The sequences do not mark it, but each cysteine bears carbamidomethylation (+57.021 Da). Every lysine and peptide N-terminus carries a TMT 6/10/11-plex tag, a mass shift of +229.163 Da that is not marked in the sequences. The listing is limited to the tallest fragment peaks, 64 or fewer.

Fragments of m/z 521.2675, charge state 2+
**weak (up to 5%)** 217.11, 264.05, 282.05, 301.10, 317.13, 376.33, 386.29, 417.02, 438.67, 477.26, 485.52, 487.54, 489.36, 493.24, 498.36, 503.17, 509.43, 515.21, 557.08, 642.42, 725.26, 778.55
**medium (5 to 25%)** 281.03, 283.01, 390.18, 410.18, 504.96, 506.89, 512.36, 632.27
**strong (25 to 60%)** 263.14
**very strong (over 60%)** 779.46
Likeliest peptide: SPAFM[Oxidation]PF
ID confidence: 95%
Calculated monoisotopic mass: 1040.5204 Da | Mass error: +0.1 ppm | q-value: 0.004 | Protein match: Cytochrome P450 2F2 (Cyp2f2, P33267) | Protein positions: 423-429 | Precursor neutral mass: 1040.520 Da | Peptide ends: one end was not made by the enzyme | Stretches of unproven order: S1-F4, P6-F7
Labelled peaks: 779.46 -> b_5; 263.14 -> y_2; 512.36 -> p-18^2+; 632.27 -> b_4; 410.18 -> y_3

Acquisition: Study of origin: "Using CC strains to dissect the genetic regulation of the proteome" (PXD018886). This sample is of Mus musculus origin. Sample details: material: liver; strain: Collaborative Cross inbred strains (mixed); mixed: 10 Collaborative Cross mice of both sexes plus pooled reference channel. The digest was prepared with trypsin. Data were collected with CID fragmentation on Orbitrap Fusion Lumos. Fragment masses are of low resolution, good to about 0.5 m/z.